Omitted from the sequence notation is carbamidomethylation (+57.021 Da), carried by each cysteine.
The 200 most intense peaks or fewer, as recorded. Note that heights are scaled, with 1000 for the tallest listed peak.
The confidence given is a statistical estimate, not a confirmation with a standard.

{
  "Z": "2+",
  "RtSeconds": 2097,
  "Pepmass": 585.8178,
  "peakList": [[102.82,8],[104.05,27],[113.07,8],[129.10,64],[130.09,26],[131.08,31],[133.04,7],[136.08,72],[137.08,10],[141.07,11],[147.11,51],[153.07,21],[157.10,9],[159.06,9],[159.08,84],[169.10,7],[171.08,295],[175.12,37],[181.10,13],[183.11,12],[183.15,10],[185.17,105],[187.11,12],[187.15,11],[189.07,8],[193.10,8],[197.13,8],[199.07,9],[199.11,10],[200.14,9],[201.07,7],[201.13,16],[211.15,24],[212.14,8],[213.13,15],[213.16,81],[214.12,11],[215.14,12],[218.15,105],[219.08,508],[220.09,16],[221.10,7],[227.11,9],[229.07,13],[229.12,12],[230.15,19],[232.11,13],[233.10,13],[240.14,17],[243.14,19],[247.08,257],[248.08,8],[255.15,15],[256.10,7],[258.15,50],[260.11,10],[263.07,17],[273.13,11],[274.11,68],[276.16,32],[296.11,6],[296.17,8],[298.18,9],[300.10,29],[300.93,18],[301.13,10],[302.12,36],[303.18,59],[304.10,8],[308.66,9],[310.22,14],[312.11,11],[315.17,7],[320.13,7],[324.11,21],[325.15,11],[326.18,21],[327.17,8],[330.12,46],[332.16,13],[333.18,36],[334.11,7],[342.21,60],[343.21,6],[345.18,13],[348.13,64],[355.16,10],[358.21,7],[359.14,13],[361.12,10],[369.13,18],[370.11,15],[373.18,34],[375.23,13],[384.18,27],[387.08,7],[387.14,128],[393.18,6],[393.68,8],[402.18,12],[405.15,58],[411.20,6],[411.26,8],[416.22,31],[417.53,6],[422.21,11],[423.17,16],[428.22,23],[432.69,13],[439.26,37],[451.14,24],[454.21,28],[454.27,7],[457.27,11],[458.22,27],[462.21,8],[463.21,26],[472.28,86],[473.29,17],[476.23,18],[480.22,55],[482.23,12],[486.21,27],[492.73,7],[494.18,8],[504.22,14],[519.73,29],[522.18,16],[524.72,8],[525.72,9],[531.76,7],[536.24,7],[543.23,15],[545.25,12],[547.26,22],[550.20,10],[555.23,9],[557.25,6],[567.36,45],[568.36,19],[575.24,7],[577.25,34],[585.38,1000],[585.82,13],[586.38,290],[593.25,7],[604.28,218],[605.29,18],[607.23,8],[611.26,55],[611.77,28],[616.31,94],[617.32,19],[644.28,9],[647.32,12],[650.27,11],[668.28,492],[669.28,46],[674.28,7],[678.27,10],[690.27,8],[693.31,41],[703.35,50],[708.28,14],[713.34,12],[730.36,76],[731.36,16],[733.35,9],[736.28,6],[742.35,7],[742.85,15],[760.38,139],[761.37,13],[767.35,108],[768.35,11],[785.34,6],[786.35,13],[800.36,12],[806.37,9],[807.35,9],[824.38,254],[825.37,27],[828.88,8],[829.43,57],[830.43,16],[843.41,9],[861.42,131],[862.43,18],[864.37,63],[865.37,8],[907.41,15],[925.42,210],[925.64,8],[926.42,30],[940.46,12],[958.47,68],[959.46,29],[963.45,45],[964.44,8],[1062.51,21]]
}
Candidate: VLEVNPTDQR
Certainty: 90%
Alternative assignments: none
Modifications: none
Molecular formula: C49H83N15O18
Monoisotopic mass: 1169.6041 Da
Mass error: +14.5 ppm
Intensity explained: 9%
Bonds covered: 6 of 9
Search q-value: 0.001
Protein match: 30S ribosomal protein S1 (rpsA, A0AAW9K3U8)
Precursor neutral mass: 1169.621 Da
Order not fixed by the main ion series: V1-L2, P6-D8
Fragment annotation:
175.12: y1+
185.17: a2+
213.16: b2+
303.18: y2+
308.66: y5++
342.21: b3+
343.21: b3+ M+1
616.31: y5+
617.32: y5+ M+1
730.36: y6+
731.36: y6+ M+1
829.43: y7+
830.43: y7+ M+1
940.46: y8-H2O+
958.47: y8+
Probable co-eluting peptide: DMTGVGMM(ox)DAK [z=2] - y1+ 147.11, y2+ 218.15, b2+ 247.08, y3+ 333.18, b3+ 348.13, b4+ 405.15, y4+ 480.22, b5+ 504.22, y5+ 611.26, y6+ 668.28, y7+ 767.35, y8+ 824.38, y9+ 925.42

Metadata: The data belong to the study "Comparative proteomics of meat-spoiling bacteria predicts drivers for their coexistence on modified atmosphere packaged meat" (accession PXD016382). Recorded for this sample: material: bacterial cells; medium: meat simulation medium; time: exponential growth phase. Protease for the digest: trypsin. Spectra from Q Exactive HF-X, fragmentation method HCD.